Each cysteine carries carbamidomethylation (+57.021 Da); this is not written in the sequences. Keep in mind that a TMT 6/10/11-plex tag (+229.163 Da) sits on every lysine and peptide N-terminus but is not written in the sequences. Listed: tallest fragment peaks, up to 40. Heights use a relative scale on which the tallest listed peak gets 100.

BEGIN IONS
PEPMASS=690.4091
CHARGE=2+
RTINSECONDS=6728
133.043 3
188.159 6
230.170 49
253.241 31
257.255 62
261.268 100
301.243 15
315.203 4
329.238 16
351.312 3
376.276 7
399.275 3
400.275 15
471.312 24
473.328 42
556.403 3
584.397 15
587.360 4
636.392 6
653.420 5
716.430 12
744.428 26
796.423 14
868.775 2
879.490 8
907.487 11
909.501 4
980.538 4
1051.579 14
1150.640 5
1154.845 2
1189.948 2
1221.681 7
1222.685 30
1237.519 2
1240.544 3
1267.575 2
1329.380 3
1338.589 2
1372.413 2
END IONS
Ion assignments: 376.28 y(1) +K; 473.33 y(2) +P; 636.39 y(3) +Y; 796.42 y(4) +C; 909.50 y(5) +L; 980.54 y(6) +A; 1051.58 y(7) +A; 329.24 b(1) +V; 400.28 b(2) +A; 471.31 b(3) +A; 584.40 b(4) +L; 744.43 b(5) +C; 907.49 b(6) +Y; 301.24 a(1); 556.40 a(4); 716.43 a(5); 879.49 a(6); 133.04 immonium C(cam); 230.17 tag ion
Best hit: VAALCYPK (prob. 0.99)
Theoretical neutral mass: 1378.8048 Da
Intensity explained: 51%
Bond coverage: 7 of 7
From protein: Uncharacterized protein (MGAL_10B086648, A0A8B6DSF9)
Precursor neutral mass: 1378.804 Da
Residues the ladder does not order: none

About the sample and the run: The sample was obtained from Mytilus galloprovincialis. Experimental condition: run type: fraction series; material: gills; mixed conditions: control, solvent control (acetone) and TDCPP 10 µg/L at 7 and 28 days; extract: high pH reversed-phase peptide fraction; fraction: fraction 7. The digestion used trypsin. Measurements were performed with LTQ Orbitrap Elite as the instrument.